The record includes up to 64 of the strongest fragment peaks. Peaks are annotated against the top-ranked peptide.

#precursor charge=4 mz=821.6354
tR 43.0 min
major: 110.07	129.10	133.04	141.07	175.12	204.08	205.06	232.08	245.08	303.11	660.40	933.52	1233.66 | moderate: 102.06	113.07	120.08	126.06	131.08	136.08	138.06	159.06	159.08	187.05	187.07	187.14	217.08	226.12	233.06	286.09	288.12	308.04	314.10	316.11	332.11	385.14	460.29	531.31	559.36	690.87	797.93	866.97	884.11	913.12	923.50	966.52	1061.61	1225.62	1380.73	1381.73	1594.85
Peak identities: 175.12 is y1+, 460.29 is y4+, 559.36 is y5+, 660.40 is y6+, 933.52 is y8+, 1061.61 is y9+, 531.31 is y9++, 1233.66 is y11+, 1380.73 is y12+, 690.87 is y12++, 1594.85 is y14+, 797.93 is y14++, 966.52 is y17++, 1225.62 is y21++, 884.11 is y23+++, 913.12 is y24+++, 232.08 is b2+, 303.11 is b3+, 133.04 is a1+, 204.08 is a2+, 131.08 is int. SA-CO, 141.07 is int. SA-H2O, 159.08 is int. SA, 187.07 is int. AD, 217.08 is int. ES, 245.08 is int. DE, 288.12 is int. ESA, 314.10 is int. DES-H2O, 316.11 is int. ADE, 332.11 is int. DES, 102.06 is imm E, 110.07 is imm H, 120.08 is imm F, 1381.73 is y12+ 13C
Possible sequences: {"C[+57.0215]AADESAEN[+0.9840]C[+57.0215]DKSLHTLFGDKLC[+57.0215]TVATLR": "70%", "C[+57.0215]AADESAENC[+57.0215]DKSLHTLFGDKLC[+57.0215]TVATLR selected as M+1": "20%"}
From protein: Albumin (ALB, P35747)
Location: 77-105

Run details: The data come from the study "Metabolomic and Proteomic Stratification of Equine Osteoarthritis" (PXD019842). The biological source of the sample is Equus caballus. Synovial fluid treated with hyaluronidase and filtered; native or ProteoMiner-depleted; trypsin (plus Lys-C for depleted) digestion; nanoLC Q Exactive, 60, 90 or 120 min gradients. The sample was digested using trypsin. What were the spectra measured on? Q Exactive.